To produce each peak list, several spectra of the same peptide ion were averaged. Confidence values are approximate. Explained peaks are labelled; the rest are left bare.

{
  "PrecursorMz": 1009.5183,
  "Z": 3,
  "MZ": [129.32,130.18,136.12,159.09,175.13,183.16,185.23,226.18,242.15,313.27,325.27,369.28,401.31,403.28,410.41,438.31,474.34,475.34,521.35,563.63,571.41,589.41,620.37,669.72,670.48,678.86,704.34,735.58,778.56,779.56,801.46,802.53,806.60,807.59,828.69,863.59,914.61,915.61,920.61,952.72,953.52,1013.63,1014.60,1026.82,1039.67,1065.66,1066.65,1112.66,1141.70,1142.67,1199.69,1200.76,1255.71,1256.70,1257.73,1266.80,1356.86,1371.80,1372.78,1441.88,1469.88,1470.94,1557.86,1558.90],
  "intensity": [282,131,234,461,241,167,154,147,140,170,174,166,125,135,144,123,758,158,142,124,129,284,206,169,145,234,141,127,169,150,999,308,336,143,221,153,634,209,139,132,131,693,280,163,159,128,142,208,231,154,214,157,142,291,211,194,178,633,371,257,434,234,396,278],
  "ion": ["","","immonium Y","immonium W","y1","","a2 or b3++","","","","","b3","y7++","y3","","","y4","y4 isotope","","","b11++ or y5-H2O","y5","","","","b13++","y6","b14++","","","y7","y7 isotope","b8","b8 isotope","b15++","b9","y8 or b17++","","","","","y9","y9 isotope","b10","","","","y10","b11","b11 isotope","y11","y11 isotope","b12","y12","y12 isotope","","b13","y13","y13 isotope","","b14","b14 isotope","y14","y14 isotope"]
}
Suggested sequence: LVRPGGLIGYDNTLWN[Deamidated]GSVVLPDDAPMR - 0.99
PTMs: deamidation on N16
Calculated monoisotopic mass: 3025.5331 Da
From protein: Caffeoyl-CoA O-methyltransferase 2 (CCOAOMT2, Q9XGD5)
Protein positions: 196-223
Stretches of unproven order: L1-R3, P4-I8, V20-L21, P26-M27

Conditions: Biological source: Zea mays. Which fragmentation method? HCD. Fragment tolerance: 0.5 m/z.